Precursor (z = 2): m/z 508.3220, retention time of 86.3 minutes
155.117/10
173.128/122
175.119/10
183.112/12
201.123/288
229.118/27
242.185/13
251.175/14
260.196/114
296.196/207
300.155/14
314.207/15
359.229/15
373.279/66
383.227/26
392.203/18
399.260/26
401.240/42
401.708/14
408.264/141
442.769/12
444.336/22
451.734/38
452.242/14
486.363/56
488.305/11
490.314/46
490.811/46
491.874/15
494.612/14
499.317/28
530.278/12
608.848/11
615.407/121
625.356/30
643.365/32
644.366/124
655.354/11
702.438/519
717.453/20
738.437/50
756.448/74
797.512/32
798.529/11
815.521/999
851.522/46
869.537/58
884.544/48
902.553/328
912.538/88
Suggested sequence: ISLSQ[Deamidated]LLLK - 0.99
Modified residues: deamidation on Q5; Calculated mass: 1014.6325 Da; Explained intensity: 85%; Bonds covered: 8 of 8; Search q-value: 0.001; Measured neutral mass: 1014.629 Da; Order taken from the database: none
Identified fragments:
155.117/10 ?
173.128/122 a2
175.119/10 ?
183.112/12 b2-H2O
201.123/288 b2
229.118/27 ?
242.185/13 y2-H2O
251.175/14 ?
260.196/114 y2
296.196/207 b3-H2O
300.155/14 ?
314.207/15 b3
359.229/15 ?
373.279/66 y3
383.227/26 b4-H2O
392.203/18 ?
399.260/26 y7-H2O++
401.240/42 b4
401.708/14 ?
408.264/141 y7++
442.769/12 ?
444.336/22 ?
451.734/38 ?
452.242/14 ?
486.363/56 y4
488.305/11 ?
490.314/46 ?
490.811/46 ?
491.874/15 ?
494.612/14 ?
499.317/28 prec-H2O++
530.278/12 b5
608.848/11 ?
615.407/121 y5
625.356/30 b6-H2O
643.365/32 b6
644.366/124 ?
655.354/11 ?
702.438/519 y6
717.453/20 ?
738.437/50 b7-H2O
756.448/74 b7
797.512/32 y7-H2O
798.529/11 ?
815.521/999 y7
851.522/46 b8-H2O
869.537/58 b8
884.544/48 y8-H2O
902.553/328 y8
912.538/88 ?

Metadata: Protein digestion was performed with trypsin. Fragmentation: CID; instrument: LTQ Orbitrap Velos.